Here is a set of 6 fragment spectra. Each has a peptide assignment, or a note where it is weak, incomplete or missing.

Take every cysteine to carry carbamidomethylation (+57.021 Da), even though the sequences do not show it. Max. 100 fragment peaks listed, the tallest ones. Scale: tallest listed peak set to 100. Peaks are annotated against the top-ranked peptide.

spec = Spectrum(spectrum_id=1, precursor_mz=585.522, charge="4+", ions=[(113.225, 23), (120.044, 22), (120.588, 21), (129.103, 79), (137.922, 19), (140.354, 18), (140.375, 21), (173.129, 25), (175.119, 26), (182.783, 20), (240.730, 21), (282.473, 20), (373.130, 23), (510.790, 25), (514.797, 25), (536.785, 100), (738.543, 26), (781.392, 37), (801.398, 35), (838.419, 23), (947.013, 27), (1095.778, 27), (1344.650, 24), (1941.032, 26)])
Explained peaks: no assignments
Sequences that fit: no reliable match
Observed mass: 2338.059 Da

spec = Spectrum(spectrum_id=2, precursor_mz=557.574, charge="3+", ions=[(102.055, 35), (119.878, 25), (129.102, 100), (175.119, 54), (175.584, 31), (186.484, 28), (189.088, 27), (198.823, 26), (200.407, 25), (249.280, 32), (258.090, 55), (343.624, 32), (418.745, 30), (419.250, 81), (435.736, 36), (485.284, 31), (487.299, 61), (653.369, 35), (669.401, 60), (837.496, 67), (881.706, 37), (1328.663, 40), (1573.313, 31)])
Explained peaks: no assignments
Sequences that fit: no confident match
Observed mass: 1669.700 Da

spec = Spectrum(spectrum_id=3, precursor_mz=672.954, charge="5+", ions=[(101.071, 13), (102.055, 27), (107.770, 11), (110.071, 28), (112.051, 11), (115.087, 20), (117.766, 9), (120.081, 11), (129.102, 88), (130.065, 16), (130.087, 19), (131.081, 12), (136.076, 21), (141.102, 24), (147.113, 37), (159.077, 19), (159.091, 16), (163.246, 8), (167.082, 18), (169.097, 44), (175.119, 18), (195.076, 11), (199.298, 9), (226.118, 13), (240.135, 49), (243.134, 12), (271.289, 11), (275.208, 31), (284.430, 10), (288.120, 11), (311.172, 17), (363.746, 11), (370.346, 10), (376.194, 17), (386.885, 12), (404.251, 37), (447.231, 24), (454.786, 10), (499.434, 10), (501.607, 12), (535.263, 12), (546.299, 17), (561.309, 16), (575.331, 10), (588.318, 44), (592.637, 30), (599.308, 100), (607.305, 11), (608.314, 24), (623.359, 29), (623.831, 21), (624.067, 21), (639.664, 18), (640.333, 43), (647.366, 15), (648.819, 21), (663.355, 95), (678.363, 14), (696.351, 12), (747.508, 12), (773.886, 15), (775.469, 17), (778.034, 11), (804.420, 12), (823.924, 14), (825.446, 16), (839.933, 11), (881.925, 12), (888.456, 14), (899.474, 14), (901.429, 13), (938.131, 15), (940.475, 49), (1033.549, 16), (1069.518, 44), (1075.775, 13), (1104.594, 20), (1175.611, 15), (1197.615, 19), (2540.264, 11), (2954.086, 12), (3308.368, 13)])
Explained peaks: no assignments
Sequences that fit: unknown
Observed mass: 3359.734 Da

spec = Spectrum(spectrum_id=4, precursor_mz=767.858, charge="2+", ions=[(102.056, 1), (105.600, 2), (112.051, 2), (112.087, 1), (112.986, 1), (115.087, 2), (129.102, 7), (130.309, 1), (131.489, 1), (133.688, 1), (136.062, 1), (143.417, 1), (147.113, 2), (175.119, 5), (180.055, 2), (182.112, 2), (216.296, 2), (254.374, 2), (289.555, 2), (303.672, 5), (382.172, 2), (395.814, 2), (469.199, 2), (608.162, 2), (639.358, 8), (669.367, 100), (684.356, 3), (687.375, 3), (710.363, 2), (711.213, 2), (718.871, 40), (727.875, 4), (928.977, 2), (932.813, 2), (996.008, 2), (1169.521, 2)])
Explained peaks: no assignments
Sequences that fit: no peptide assigned
Observed mass: 1533.701 Da

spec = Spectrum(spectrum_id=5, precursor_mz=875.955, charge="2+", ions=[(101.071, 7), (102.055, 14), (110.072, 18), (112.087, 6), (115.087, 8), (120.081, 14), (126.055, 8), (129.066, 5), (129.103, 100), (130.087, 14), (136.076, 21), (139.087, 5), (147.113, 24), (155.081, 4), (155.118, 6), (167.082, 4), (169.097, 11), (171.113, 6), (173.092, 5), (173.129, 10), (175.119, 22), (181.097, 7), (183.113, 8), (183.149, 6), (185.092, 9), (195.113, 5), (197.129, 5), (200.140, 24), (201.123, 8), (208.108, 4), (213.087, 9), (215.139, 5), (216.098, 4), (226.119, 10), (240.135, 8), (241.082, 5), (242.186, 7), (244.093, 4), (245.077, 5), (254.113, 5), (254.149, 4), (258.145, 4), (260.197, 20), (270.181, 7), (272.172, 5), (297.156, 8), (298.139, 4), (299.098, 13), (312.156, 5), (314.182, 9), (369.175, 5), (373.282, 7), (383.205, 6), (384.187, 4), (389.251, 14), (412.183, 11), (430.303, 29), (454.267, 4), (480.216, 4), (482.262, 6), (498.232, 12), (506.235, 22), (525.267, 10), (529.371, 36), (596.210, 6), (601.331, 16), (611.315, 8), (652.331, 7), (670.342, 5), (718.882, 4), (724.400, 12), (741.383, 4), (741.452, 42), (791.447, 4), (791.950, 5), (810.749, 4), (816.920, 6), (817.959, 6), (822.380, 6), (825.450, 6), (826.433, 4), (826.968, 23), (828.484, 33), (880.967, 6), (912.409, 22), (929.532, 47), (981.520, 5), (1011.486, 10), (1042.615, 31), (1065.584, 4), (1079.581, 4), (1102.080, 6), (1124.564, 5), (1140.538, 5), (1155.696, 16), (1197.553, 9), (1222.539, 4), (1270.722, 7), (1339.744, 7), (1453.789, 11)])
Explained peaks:
- y1-H2O, 129.103
- y1-NH3, 130.087
- y1, 147.113
- int SP-H2O, 167.082
- int GL, 171.113
- b2-NH3, 183.113
- int SP, 185.092
- int LT-H2O, 197.129
- b2, 200.140
- int PD, 213.087
- int LT, 215.139
- y2-H2O, 242.186
- y2, 260.197
- int VGL, 270.181
- b3-NH3, 297.156
- int PDV, 312.156
- b3, 314.182
- int PDVG, 369.175
- y3, 373.282
- b4-H3PO4, 383.205
- y4, 430.303
- int PDVGL, 482.262
- b5-H3PO4, 498.232
- y5, 529.371
- b5, 596.210
- b6-H3PO4, 611.315
- b7-H3PO4, 724.400
- y7, 741.452
- y15-H3PO4^2+, 791.447
- y15-H3PO4^2+ iso1, 791.950
- b7, 822.380
- b8-H3PO4, 825.450
- parent-H3PO4^2+, 826.968
- y8, 828.484
- y9, 929.532
- y10, 1042.615
- b11-H3PO4, 1124.564
- y11, 1155.696
- b11, 1222.539
- y12, 1270.722
- y13-H3PO4, 1339.744
- y14-H3PO4, 1453.789
Sequences that fit:
#1 AKNS(ph)DLLTSPDVGLLK (very high, 99%)
Formula: C73H128N19O28P | Matched intensity: 58% | Source protein: Transcription factor Jun (JUN, P05412) | Organism: Homo sapiens | Observed mass: 1749.895 Da | Residues the ladder does not order: A1-K2, P10-D11

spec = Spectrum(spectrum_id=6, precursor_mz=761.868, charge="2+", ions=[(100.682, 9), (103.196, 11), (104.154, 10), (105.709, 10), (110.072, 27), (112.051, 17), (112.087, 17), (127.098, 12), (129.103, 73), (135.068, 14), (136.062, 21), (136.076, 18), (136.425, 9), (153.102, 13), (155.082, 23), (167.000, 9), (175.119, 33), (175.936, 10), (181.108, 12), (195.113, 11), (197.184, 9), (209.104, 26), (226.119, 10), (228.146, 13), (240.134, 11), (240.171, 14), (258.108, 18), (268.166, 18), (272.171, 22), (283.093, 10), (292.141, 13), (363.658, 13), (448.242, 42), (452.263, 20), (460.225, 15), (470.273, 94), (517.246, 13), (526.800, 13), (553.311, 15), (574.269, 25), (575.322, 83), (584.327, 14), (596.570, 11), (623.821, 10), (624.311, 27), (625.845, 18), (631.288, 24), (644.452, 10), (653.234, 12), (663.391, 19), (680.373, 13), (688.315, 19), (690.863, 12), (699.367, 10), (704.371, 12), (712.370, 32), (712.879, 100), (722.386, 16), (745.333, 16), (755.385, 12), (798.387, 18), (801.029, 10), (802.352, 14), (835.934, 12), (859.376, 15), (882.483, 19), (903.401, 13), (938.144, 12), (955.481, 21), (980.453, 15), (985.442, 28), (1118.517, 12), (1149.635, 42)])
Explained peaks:
- immonium R-NH3, 112.087
- y1, 175.119
- b3-H2O, 258.108
- int PGL, 268.166
- y2, 272.171
- y4-H2O, 452.263
- y4, 470.273
- y10-H3PO4^2+, 526.800
- y5-H3PO4, 553.311
- y11-H3PO4^2+, 575.322
- y11^2+, 624.311
- parent-H3PO4^2+, 712.879
- y8-H3PO4, 882.483
- b10-H3PO4, 955.481
- y8, 980.453
- y11-H3PO4, 1149.635
Sequences that fit:
#1 SSTPGLKSNT(ph)PTPR (high, 85%)
#2 SSTPGLKS(ph)NTPTPR (very low, 10%)
Too few site-determining ions to place the modification firmly.
Formula: C60H104N19O25P | Matched intensity: 38% | Source protein: Transducin-like enhancer protein 3 (TLE3, Q04726) | Organism: Homo sapiens | Observed mass: 1521.721 Da | Residues the ladder does not order: S1-T3, P4-L6, K7-T10, P11-T12

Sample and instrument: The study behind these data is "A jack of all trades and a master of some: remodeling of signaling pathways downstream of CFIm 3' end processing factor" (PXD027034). Source species: Homo sapiens. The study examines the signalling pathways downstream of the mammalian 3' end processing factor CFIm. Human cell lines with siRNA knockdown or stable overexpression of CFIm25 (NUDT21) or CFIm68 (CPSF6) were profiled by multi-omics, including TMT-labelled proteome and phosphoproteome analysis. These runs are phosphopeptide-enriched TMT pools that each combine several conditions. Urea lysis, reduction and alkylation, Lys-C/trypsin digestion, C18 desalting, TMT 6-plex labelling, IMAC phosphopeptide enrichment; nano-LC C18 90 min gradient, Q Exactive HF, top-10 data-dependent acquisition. The peptides were measured on Q Exactive HF.